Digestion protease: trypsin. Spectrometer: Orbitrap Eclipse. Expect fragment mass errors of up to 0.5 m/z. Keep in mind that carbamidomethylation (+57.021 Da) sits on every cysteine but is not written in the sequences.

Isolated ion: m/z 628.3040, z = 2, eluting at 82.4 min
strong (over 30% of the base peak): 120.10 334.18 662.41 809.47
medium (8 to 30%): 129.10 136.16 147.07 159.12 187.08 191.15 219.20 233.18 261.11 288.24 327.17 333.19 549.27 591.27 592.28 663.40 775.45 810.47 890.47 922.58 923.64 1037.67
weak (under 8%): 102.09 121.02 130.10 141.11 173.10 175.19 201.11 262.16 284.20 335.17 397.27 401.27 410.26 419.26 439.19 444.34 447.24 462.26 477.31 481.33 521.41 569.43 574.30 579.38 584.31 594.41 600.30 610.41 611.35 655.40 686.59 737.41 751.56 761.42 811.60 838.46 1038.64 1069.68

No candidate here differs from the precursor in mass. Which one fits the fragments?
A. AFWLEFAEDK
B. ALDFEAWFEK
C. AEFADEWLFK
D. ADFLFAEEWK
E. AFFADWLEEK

ADFLFAEEWK, option D. For the b and y ions, the match counts are 5 for A, 3 for B, 4 for C, 12 for D and 5 for E.

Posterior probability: 99%
Peak labels: Imm-F = 120.10 | y1-18 = 129.10 | y1 = 147.07 | b2 = 187.08 | y2 = 333.19 | b3 = 334.18 | a4 = 419.26 | y3-18 = 444.34 | b4 = 447.24 | y3 = 462.26 | y4-17 = 574.30 | y4 = 591.27 | b5 = 594.41 | y5 = 662.41 | y5 M+1 = 663.40 | y6 = 809.47 | y6 M+1 = 810.47 | y7 = 922.58 | y7 M+1 = 923.64 | y8 = 1069.68